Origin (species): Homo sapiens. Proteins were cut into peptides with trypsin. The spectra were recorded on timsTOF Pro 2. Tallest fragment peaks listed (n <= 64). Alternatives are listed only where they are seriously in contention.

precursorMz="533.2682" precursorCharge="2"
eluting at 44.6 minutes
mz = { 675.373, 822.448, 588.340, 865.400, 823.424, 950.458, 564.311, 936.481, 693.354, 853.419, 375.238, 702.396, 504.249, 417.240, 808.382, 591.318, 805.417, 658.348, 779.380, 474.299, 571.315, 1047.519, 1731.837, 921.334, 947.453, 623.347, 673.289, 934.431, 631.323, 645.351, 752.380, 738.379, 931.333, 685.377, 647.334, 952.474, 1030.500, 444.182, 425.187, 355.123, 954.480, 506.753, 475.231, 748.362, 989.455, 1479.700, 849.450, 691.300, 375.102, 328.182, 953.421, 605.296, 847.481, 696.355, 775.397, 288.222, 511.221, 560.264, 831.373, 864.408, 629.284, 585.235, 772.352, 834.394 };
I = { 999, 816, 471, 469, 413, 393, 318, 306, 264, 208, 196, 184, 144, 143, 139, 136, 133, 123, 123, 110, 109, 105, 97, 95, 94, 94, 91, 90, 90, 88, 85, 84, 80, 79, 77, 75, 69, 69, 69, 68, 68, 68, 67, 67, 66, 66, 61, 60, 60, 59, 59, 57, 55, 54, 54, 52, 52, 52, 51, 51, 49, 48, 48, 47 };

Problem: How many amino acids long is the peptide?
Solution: It has 9 residues.

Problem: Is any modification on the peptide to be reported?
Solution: No, nothing to report.

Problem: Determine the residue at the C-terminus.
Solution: Arginine, symbol R.

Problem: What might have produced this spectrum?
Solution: ENFSNVSLR [firm]

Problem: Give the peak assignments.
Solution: 474.299 is y_4 | 571.315 is y_5-NH3 | 588.340 is y_5 | 658.348 is y_6-NH3 | 673.289 is b_6-H2O | 675.373 is y_6 | 691.300 is b_6 | 805.417 is y_7-NH3 | 822.448 is y_7 | 936.481 is y_8

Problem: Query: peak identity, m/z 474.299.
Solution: m/z 474.299 is identified as y_4, representing the last 4 residues (VSLR), charge 1+.